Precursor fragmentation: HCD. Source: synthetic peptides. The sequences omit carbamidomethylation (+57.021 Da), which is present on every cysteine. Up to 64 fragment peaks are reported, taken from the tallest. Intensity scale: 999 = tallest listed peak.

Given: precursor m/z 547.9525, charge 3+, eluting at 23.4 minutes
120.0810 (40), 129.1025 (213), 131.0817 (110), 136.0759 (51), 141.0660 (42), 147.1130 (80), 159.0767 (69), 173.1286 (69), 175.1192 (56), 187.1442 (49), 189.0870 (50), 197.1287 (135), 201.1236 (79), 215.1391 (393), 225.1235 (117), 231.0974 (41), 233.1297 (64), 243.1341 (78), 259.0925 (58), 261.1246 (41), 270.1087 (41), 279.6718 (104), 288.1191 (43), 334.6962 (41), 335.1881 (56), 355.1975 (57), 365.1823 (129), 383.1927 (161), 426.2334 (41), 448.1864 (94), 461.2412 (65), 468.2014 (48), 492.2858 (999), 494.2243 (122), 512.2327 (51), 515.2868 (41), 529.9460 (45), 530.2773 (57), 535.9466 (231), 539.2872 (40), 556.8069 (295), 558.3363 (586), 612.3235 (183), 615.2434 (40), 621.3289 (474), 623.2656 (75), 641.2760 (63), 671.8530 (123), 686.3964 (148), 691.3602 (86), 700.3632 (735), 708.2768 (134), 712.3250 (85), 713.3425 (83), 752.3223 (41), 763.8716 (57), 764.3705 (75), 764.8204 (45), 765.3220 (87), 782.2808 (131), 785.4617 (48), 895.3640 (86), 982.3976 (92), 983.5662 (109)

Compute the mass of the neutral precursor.
Computed: 1640.836 Da. Method: (m/z − 1.00728) × 3.

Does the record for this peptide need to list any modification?
No, none.

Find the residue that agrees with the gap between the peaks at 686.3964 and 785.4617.
Between the peaks lies a gap of 99.0653, matching valine (V), for which the residue mass is 99.0684.

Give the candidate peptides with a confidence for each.
1. ELGTEEPTVQPASKR (99%)

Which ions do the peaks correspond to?
y1 175.1192, y5 558.3363, y5++ 279.6718, y6 686.3964, y7 785.4617, y9 983.5662, y9++ 492.2858, y10++ 556.8069, y11++ 621.3289, y12++ 671.8530, y13++ 700.3632, b2 243.1341, y6-H2O++ 334.6962, y6-NH3++ 335.1881, y11-H2O++ 612.3235, y13-H2O++ 691.3602, b2-H2O 225.1235, b4-H2O 383.1927, b5-H2O 512.2327, b6-H2O 641.2760, a2 215.1391, GT-CO internal 131.0817, GT-H2O internal 141.0660, GT internal 159.0767, TV-CO internal 173.1286, TV internal 201.1236, TE internal 231.0974, EE internal 259.0925, GTE-H2O internal 270.1087, GTE internal 288.1191, PTVQ internal 426.2334

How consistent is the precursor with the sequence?
m/z (calc) = 547.9529; error = -0.8 ppm.

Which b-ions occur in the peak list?
b2.